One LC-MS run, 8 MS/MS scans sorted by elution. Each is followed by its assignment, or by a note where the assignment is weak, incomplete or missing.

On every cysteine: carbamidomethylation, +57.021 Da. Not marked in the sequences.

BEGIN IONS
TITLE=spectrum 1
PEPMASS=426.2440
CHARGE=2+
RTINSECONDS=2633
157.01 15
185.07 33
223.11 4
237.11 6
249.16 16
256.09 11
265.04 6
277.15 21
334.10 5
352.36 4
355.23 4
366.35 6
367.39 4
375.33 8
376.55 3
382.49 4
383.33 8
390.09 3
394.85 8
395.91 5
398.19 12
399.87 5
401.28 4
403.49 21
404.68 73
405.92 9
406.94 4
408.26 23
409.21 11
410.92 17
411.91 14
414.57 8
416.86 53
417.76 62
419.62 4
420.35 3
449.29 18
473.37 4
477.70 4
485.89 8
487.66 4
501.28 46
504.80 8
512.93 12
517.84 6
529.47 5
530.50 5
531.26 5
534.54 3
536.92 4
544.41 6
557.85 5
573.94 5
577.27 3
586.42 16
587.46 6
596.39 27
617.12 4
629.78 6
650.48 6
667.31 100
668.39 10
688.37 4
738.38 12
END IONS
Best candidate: LAAFMK(+43.01)K (confidence 0.85)
Fragment annotation:
449.29: y3
596.39: y4
667.31: y5
738.38: y6
185.07: b2
256.09: b3
688.37: b6-NH3
157.01: a2
416.86: precursor-H2O^2
668.39: y5 13C

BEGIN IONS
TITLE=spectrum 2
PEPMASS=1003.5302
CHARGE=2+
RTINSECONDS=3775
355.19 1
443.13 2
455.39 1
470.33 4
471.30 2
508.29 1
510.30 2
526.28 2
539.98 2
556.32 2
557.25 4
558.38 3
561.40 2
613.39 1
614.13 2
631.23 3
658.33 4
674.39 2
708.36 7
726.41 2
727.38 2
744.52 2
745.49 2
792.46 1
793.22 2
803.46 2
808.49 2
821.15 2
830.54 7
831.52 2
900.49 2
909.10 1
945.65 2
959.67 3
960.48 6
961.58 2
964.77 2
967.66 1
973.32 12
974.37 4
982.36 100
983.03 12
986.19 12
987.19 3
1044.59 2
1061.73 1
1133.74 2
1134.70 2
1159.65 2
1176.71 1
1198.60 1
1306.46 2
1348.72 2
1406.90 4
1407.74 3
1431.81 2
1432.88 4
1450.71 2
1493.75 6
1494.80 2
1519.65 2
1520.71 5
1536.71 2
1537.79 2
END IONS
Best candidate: KLLDGTYK(+43.01)VDTATPANQK (confidence 0.40)
Fragment annotation:
557.25: y5
658.33: y6
830.54: y8
1536.71: y14
470.33: b4
1348.72: b12
443.13: y4-NH3
1519.65: y14-NH3
1431.81: b13-H2O
1432.88: b13-NH3
831.52: y8 13C
1537.79: y14 13C

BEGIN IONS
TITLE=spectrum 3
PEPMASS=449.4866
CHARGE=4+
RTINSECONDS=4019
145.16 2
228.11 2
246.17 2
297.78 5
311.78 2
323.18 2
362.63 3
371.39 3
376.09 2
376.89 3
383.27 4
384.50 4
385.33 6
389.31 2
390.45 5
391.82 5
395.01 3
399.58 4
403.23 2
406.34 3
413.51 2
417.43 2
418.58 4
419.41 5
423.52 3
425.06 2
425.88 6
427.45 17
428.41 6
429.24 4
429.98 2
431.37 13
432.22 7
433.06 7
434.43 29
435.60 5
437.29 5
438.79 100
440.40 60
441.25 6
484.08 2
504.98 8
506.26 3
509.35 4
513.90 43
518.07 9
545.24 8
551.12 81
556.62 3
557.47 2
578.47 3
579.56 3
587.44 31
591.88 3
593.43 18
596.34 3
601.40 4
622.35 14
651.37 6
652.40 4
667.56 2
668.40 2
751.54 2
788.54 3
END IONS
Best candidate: (+43.01)-TVHQLFEETVQRHK (confidence 0.80)
Fragment annotation:
440.40: y3
513.90: y8^2
587.44: y9^2
518.07: y12^3
551.12: y13^3
145.16: b1
509.35: b4
622.35: b5
504.98: y8-H2O^2 or b12^3
441.25: y3 13C

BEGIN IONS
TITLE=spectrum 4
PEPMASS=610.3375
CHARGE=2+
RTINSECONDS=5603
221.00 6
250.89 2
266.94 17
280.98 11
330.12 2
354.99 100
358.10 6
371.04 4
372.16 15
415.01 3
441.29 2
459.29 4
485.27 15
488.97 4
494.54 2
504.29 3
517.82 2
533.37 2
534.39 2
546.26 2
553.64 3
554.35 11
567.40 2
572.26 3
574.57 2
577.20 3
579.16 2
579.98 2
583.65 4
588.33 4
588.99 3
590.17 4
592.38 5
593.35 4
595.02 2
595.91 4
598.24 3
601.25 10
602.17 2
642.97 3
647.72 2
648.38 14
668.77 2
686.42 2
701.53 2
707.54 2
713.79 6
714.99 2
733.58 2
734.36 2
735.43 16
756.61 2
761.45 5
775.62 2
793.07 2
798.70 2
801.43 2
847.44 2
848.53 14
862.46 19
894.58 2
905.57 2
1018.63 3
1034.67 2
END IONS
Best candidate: (+43.01)-TNVTLYIPQK (confidence 0.90)
Fragment annotation:
372.16: y3
485.27: y4
648.38: y5
761.45: y6
862.46: y7
358.10: b3
459.29: b4
572.26: b5
735.43: b6
848.53: b7
354.99: y3-NH3
441.29: b4-H2O
554.35: b5-H2O
330.12: a3
601.25: precursor-H2O^2

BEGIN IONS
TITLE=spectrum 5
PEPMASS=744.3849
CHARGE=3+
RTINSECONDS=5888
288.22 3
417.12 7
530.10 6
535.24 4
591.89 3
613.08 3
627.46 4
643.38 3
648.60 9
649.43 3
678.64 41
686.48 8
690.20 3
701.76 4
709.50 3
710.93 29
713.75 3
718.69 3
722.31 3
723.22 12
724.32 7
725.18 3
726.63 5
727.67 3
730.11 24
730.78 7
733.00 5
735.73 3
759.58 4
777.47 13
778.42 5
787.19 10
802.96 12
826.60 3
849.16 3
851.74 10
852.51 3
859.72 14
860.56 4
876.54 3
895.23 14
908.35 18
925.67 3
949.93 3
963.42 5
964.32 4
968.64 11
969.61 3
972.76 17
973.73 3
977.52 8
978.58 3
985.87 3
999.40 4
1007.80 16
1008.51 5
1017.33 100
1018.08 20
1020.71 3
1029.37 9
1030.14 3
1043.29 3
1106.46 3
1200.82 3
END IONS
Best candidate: (+43.01)-MIEIEKPKIETVEISDDAK (confidence 0.85)
Fragment annotation:
535.24: y5
777.47: y7
876.54: y8
977.52: y9
1106.46: y10
723.22: y13^2
787.19: y14^2
851.74: y15^2
908.35: y16^2
972.76: y17^2
1029.37: y18^2
288.22: b2
417.12: b3
678.64: b11^2
849.16: b14^2
1007.80: b17^2
648.60: y6 or y17^3
778.42: y7 13C
978.58: y9 13C

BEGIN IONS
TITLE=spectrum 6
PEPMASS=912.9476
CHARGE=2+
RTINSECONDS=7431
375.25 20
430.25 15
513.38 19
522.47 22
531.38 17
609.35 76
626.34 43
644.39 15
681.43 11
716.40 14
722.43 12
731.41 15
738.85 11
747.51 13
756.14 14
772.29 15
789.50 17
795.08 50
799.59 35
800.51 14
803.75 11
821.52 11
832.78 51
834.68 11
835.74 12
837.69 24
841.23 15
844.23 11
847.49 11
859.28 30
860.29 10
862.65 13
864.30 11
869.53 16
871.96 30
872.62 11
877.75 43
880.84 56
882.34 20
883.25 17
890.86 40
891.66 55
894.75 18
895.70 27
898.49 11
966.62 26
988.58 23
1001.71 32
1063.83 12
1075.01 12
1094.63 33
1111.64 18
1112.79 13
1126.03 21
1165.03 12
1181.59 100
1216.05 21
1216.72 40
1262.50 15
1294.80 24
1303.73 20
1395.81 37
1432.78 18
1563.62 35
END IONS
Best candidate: (+43.01)-TADVTLSQEDISFIDK (confidence 0.80)
Fragment annotation:
375.25: y3
522.47: y4
609.35: y5
722.43: y6
837.69: y7
966.62: y8
1094.63: y9
1181.59: y10
1294.80: y11
1395.81: y12
841.23: y15^2
430.25: b4
531.38: b5
644.39: b6
731.41: b7
859.28: b8
988.58: b9
1216.72: b11
1303.73: b12
1563.62: b14
513.38: b5-H2O
626.34: b6-H2O
1432.78: b13-H2O
860.29: b8 13C

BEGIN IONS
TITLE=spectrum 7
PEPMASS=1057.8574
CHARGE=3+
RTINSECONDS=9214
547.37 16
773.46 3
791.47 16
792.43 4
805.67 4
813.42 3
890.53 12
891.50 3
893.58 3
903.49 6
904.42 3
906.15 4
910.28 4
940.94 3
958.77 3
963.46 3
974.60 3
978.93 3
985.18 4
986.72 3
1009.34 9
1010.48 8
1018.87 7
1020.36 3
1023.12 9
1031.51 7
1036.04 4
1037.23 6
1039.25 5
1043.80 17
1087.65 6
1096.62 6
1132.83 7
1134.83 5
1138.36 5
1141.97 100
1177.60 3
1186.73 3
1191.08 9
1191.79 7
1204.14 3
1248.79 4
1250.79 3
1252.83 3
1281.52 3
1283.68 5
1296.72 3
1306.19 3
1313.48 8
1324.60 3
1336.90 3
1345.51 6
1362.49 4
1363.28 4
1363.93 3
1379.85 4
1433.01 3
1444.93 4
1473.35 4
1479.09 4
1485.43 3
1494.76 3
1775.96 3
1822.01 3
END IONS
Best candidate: (+43.01)-GLAYVDEVPVNWCPALGTVLANEEVIDGK (confidence 0.40)
Fragment annotation:
903.49: y8
974.60: y9
1087.65: y10
1186.73: y11
893.58: y17^2
986.72: y18^2
1043.80: y19^2
1141.97: y21^2
1191.08: y22^2
1313.48: y24^2
547.37: b5
791.47: b7
890.53: b8
773.46: b7-H2O
792.43: b7 13C
891.50: b8 13C
904.42: y8 13C

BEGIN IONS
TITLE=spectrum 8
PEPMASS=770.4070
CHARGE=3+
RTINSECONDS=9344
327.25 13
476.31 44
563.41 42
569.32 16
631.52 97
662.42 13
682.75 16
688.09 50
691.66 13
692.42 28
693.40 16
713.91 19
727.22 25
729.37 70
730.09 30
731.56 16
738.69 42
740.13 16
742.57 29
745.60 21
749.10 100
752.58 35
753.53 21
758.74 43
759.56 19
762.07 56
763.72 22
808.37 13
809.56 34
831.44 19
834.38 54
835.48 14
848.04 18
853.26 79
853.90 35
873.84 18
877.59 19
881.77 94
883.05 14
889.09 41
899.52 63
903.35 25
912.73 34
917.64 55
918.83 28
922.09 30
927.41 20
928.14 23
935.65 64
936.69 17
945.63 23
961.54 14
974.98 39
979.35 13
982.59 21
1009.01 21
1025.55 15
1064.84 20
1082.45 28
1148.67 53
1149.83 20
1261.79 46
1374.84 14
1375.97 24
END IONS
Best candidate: (+43.01)-ANQVLVHIDDLLTAAESSIEK (confidence 0.75)
Fragment annotation:
476.31: y4
563.41: y5
692.42: y6
834.38: y8
935.65: y9
927.41: y17^2
569.32: b5
1148.67: b10
1261.79: b11
631.52: b11^2
1374.84: b12
688.09: b12^2
738.69: b13^2
809.56: b15^2
917.64: b17^2
1082.45: b20^2
693.40: y6 13C
835.48: y8 13C
936.69: y9 13C
1149.83: b10 13C

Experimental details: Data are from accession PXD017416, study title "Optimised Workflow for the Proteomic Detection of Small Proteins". Sample species: Bacillus subtilis subsp. subtilis str. 168. The sample: strain: 168 trp+; material: cells; extract: Lys-C digest; method: LTQ Orbitrap Elite, CID. The fragmentation method was CID. Fragments were measured at unit resolution, so match them within 0.5 m/z.